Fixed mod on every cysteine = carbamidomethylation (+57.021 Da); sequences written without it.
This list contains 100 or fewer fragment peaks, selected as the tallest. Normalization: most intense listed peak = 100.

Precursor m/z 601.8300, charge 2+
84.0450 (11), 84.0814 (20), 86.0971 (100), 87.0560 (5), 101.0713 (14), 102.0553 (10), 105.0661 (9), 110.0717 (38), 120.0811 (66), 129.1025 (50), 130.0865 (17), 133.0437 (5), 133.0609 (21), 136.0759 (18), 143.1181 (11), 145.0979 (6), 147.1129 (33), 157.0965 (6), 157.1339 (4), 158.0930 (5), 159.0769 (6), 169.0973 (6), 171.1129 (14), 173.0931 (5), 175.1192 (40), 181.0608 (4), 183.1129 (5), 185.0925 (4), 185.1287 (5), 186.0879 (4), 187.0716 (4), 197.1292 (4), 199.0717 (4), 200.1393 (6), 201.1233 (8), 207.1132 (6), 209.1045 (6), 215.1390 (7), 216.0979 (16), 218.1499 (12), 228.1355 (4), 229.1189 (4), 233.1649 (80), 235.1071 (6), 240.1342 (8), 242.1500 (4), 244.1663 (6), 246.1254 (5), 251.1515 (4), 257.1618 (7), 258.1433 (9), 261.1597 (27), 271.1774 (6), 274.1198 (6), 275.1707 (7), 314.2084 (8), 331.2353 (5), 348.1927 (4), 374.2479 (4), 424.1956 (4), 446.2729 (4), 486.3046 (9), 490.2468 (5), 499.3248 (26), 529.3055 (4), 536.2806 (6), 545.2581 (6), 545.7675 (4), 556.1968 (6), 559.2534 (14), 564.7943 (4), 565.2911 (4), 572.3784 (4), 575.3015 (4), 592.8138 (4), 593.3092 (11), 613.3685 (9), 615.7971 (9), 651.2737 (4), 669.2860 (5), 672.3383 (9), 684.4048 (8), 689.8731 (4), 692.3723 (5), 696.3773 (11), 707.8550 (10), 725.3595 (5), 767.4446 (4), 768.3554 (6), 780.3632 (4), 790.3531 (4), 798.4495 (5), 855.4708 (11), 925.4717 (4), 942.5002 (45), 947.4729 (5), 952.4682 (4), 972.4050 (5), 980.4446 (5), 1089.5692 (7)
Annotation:
86.10 → imm. L/I
233.16 → a2
120.08 → imm. F
129.10 → y1-18
942.50 → y10
147.11 → y1
261.16 → b2
499.32 → y5
84.08 → imm. K-17
130.09 → y1-17
218.15 → y2
855.47 → y9
613.37 → y6
201.12 → y2-17
314.21 → y3-17
684.40 → y7
1089.57 → y11
200.14 → y2-18
207.11 → internal FS-28
536.28 → y11-18(2+)
169.10 → internal PA
235.11 → internal FS
331.24 → y3
798.45 → y8
87.06 → imm. N
158.09 → internal NA-28
185.13 → internal AL
157.13 → internal AL-28
348.19 → b3
186.09 → internal NA
925.47 → y10-17
Potential peptides:
1) IFSGNANPALAK [almost certain]
Monoisotopic mass: 1201.6455 Da | Explained intensity: 53% | Bond coverage: 10 of 11 | Organism: Ectocarpus siliculosus | Neutral mass: 1201.645 Da | Order not fixed by the main ion series: P8-A9

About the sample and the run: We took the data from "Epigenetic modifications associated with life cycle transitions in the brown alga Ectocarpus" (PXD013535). Taxonomy: Ectocarpus siliculosus. Sample details: strain: Ec32; material: histones from isolated nuclei; extract: acid-extracted histones, SDS-PAGE gel band, protease digest. Digested with trypsin. Fragmentation: HCD; instrument: Q Exactive HF-X.